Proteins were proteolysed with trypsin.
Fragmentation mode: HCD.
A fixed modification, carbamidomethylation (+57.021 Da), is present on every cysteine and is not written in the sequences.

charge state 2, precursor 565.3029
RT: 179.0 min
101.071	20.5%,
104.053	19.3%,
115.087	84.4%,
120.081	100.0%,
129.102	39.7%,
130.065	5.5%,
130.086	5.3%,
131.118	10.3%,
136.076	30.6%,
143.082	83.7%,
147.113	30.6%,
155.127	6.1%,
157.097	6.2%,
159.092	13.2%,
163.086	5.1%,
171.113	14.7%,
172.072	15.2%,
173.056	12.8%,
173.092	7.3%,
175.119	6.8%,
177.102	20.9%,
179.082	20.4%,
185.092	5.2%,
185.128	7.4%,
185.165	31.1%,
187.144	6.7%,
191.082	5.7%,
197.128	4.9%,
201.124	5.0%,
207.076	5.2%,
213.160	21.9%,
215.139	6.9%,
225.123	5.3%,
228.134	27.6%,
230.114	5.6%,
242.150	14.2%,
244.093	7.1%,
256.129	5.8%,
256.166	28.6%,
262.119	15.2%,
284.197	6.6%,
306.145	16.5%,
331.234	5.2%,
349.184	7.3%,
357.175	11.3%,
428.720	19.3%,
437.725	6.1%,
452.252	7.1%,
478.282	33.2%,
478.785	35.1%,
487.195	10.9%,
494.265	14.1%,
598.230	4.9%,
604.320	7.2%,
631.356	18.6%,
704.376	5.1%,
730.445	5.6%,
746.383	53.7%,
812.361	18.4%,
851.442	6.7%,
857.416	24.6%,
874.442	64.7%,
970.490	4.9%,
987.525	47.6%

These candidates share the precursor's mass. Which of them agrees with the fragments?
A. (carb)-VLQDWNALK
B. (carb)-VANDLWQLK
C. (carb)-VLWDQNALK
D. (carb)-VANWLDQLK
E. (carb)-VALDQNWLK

Best fit: A

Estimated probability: 0.99
Fragment assignments: 115.087: a1+, 143.082: b1+, 874.442: y7+, 746.383: y6+, 987.525: y8+, 129.102: y1-H2O+, 147.113: y1+, 256.166: b2+, 857.416: y7-NH3+, 101.071: imm Q, 428.720: y7-H2O++, 631.356: y5+, 242.150: int LQ, 494.265: y8++, 159.092: imm W, 357.175: int LQD, 487.195: int DWNA, 185.128: int AL, 244.093: int QD, 437.725: y7++, 130.086: y1-NH3+, 331.234: y3+, 970.490: y8-NH3+